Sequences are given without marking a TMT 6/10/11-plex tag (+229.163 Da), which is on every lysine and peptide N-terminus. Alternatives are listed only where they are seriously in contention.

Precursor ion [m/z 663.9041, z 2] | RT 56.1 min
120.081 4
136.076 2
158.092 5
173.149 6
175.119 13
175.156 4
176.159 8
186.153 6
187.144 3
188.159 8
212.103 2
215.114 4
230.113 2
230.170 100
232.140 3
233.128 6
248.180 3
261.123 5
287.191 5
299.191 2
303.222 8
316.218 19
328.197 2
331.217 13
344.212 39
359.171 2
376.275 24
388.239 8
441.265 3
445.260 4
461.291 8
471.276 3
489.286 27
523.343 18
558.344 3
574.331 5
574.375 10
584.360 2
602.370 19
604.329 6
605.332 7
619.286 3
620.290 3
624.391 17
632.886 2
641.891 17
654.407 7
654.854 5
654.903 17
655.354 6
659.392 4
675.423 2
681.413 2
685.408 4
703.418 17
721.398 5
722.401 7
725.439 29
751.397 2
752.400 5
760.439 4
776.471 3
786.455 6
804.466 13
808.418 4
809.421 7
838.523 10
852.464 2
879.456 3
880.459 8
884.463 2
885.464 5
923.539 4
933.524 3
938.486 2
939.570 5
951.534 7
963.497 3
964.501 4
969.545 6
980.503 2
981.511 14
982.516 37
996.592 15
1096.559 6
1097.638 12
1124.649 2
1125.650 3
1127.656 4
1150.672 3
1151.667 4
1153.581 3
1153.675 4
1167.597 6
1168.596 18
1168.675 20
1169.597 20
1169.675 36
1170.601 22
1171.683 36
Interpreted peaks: F immonium = 120.08; tag ion = 230.17; a1 = 303.22; b1 = 331.22; y1 = 376.28; b2 = 388.24; a3 = 461.29; b3-H2O = 471.28; b3 = 489.29; y2 = 523.34; a4 = 574.38; b4-H2O = 584.36; b4 = 602.37; y3 = 624.39; precursor-H2O²⁺ = 654.90; a5 = 675.42; b5-H2O = 685.41; b5 = 703.42; y4 = 725.44; a6 = 776.47; b6-H2O = 786.46; b6 = 804.47; y5 = 838.52; a7 = 923.54; b7-H2O = 933.52; y6 = 939.57; b7 = 951.53; y7 = 996.59
Top candidate: TGTITTFK
Confidence: 0.99
Competing matches: n/a
Modifications: only the fixed ones | Precursor error: -1.8 ppm | Bond coverage: 7 of 7 | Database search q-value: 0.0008 | Species: Drosophila melanogaster
Looks chimeric with: NPYFGATIGR (2+), giving y1 = 175.12; y2 = 232.14; b2 = 441.27; y6 = 574.33; b3 = 604.33; y7 = 721.40; b4 = 751.40; b5 = 808.42; b6 = 879.46; y8 = 884.46; b7 = 980.50; y9 = 981.51

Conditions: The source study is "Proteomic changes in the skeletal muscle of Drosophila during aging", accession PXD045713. Derived from Drosophila melanogaster. Digestion protease: trypsin. Measured on Orbitrap Fusion (HCD).